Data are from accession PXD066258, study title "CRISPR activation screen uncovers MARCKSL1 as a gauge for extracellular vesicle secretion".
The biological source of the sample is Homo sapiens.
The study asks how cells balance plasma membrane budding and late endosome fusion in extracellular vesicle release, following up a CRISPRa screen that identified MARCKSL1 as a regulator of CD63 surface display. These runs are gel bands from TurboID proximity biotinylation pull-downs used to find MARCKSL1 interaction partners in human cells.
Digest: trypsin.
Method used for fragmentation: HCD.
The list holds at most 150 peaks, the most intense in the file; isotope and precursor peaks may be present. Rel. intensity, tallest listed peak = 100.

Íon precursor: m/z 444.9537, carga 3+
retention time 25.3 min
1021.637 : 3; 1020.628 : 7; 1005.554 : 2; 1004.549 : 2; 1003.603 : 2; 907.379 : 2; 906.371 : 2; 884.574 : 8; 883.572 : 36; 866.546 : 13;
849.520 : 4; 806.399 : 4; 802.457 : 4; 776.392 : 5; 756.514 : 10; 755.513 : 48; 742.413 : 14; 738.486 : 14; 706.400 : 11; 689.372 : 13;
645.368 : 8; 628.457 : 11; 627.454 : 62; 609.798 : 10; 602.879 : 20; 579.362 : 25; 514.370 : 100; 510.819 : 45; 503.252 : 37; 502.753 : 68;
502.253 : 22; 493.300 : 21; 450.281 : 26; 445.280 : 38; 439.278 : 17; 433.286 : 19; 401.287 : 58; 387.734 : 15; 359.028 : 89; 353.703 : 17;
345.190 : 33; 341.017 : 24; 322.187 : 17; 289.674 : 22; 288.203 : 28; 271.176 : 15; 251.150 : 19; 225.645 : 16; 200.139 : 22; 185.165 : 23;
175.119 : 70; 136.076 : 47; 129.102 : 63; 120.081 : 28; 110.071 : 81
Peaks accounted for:
ion	m/z
imm(H)	110.071
y1	175.119
b2	200.139
b4++	225.645
IH internal	251.150
y2-NH3	271.176
y2	288.203
b5++	289.674
AIH internal	322.187
b6-NH3++	345.190
b6++	353.703
y3	401.287
p-NH3+++	439.278
b4	450.281
y8++	510.819
y4	514.370
y10++	602.879
y5	627.454
y5 M+1	628.457
b6-NH3	689.372
b6	706.400
y6-NH3	738.486
y6	755.513
y6 M+1	756.514
b7-NH3	802.457
y7-NH3	866.546
y7	883.572
y7 M+1	884.574
y8-NH3	1003.603
y8	1020.628
y8 M+1	1021.637
Candidate sequences: {"KAIHQQILLLR": "99%"}
Molecular formula: C61H109N19O14 | Precursor mass error: -0.7 ppm | Bond coverage: 10 of 10 | Protein: TBC1 domain family member 4 (TBC1D4, O60343) | Taxon: Homo sapiens | Measured neutral mass: 1331.839 Da